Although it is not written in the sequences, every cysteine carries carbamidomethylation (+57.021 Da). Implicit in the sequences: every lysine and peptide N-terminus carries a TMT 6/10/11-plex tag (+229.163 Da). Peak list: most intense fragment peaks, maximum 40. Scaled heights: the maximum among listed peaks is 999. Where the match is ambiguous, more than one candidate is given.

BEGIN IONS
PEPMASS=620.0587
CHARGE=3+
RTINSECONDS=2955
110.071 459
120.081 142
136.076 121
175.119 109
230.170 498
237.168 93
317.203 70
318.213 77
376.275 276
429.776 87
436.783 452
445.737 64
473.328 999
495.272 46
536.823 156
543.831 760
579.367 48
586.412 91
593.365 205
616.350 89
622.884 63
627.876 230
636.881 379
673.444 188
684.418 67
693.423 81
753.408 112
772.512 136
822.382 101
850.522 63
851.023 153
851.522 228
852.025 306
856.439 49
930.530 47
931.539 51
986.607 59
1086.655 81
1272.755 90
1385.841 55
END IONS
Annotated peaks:
376.275	y1 +K
473.328	y2 +P
237.168	y2++
586.412	y3 +L
673.444	y4 +S
772.512	y5 +V
986.607	y7 +VD
436.783	b4++
1086.655	b6 +VD
543.831	b6++
593.365	b7++ +V
1272.755	b8 +S
636.881	b8++
1385.841	b9 +L
693.423	b9++
627.876	b8-H2O++
684.418	b9-H2O++
230.170	intact tag
What it could be:
1. LKGDVDVSLPK (99%)
Chemical formula: C76[13C]12H151N16[15N]3O23; Precursor mass error: -0.1 ppm; Intensity explained: 64%; Backbone bonds with an ion: 6 of 10; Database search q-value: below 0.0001; From protein: AHNAK nucleoprotein (Ahnak, E9Q616); Protein positions: 4049-4059; Precursor neutral mass: 1857.154 Da; Order not shown by the fragments: L1-D4, V5-D6

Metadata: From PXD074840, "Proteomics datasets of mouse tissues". Sample: Mus musculus. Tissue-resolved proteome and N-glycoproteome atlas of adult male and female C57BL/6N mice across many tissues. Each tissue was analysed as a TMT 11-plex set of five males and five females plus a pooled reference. Recorded for this sample: strain: C57BL/6N; sex: male and female mixed in TMT set. The peptides come from proteins digested with trypsin. Tandem mass spectra were obtained on Orbitrap Exploris 240 by means of HCD fragmentation.